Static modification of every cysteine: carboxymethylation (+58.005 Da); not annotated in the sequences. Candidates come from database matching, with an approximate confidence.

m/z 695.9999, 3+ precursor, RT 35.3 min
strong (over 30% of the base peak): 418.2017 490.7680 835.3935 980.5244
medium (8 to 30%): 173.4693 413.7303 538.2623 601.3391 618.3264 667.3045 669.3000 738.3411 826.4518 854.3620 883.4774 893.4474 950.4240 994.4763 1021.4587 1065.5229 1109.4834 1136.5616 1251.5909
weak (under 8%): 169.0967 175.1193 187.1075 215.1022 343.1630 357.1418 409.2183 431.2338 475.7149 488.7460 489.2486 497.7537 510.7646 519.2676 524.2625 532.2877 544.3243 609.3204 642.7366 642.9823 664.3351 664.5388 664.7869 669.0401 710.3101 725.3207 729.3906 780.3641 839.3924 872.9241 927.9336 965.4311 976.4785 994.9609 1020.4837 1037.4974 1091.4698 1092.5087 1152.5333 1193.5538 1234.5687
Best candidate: VDQALHTQTAADPAEEYAR
How sure: 99%
Competing matches: none
PTMs: none
Elemental formula: C88H136N26O33
Theoretical neutral mass: 2084.9763 Da
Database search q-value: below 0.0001
Observed mass: 2084.978 Da
Stretches of unproven order: V1-D2, A4-L5, T7-Q8, Y17-A18
Explained peaks: 169.0967 is internal PA; 175.1193 is y1; 187.1075 is a2; 215.1022 is b2; 343.1630 is b3; 409.2183 is y3; 418.2017 is y7++; 475.7149 is y8++; 488.7460 is b9-H2O++; 489.2486 is b9-H2O++ M+1; 497.7537 is b9++; 524.2625 is b10-H2O++; 538.2623 is y4; 664.3351 is b6; 667.3045 is y5; 738.3411 is y6; 780.3641 is y14++; 835.3935 is y7; 839.3924 is b16++; 893.4474 is b8; 927.9336 is y17-NH3++; 950.4240 is y8; 976.4785 is b9-H2O; 1021.4587 is y9; 1065.5229 is b10; 1092.5087 is y10; 1136.5616 is b11; 1193.5538 is y11; 1234.5687 is b12-NH3; 1251.5909 is b12

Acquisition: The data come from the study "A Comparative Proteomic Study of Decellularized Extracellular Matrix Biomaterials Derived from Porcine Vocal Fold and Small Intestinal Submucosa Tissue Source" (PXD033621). Sample: Sus scrofa. The sample: material: vocal fold; treatment: native (not decellularized). The digestion used trypsin. Analysis was carried out on Orbitrap Fusion.